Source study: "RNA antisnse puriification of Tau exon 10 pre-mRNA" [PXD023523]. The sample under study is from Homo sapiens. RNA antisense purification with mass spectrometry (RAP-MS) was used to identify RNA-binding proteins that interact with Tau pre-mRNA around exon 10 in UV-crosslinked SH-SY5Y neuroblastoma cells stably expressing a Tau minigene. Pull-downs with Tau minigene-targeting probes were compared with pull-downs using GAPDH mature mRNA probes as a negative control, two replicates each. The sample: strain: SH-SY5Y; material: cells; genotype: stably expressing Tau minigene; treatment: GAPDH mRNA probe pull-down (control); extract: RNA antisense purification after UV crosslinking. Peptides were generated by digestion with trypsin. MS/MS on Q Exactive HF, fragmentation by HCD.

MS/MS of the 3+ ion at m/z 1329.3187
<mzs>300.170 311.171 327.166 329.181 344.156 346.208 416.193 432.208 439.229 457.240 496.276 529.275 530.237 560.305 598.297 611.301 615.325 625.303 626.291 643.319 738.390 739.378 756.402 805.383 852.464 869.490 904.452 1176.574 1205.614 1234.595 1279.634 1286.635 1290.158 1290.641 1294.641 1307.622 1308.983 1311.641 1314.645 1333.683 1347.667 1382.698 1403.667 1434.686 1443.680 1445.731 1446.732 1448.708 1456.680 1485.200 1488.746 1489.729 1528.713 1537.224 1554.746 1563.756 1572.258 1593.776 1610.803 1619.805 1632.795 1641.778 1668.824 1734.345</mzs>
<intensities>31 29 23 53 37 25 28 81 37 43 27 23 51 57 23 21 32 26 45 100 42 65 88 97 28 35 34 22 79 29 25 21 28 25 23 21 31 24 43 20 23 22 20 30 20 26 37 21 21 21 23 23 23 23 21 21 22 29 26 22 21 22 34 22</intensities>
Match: unknown
Observed mass: 3984.934 Da